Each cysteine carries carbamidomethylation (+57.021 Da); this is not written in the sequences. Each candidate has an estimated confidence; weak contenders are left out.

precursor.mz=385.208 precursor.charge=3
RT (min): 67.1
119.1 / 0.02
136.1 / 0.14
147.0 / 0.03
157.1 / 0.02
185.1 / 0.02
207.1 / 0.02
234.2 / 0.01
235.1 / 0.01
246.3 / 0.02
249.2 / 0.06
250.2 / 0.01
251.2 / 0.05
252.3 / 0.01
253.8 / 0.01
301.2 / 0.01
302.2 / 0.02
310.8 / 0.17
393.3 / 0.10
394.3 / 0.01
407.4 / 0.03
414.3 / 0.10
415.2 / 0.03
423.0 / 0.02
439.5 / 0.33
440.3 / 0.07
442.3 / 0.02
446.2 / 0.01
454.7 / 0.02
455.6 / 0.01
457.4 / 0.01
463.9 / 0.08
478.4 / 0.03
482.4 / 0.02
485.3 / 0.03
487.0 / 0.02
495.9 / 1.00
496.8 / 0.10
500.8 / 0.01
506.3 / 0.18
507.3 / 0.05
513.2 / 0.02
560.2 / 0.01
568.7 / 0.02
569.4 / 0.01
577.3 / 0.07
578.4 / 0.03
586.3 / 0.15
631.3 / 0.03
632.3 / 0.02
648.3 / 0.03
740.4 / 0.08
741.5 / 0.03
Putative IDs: {"YLHYALM[+15.9949]VK": "confident, 99%"}
Elemental formula: C55H84N12O13S
Monoisotopic mass: 1152.6002 Da
Bond coverage: 7 of 8
Precursor neutral mass: 1152.602 Da
Order not fixed by the main ion series: Y4-A5
Labelled peaks: y1 147.0, y2 246.3, y3 393.3, y4 506.3, y6 740.4, y7²⁺ 439.5, y8²⁺ 495.9, b3 414.3, b5 648.3, b7²⁺ 454.7, a2 249.2, imm. Y 136.1, y3 isotope 394.3, b3 isotope 415.2, y4 isotope 507.3, y6 isotope 741.5

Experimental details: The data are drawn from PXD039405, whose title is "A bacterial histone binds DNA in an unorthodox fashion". Sample details: organism: Bdellovibrio bacteriovorus; material: cells; extract: sucrose gradient top fraction (soluble cytosolic proteins); method: LTQ Orbitrap Velos, CID, 120 min stepped gradient. Proteins were subjected to digestion with trypsin. Acquired with CID fragmentation. Fragment tolerance: 0.5 m/z.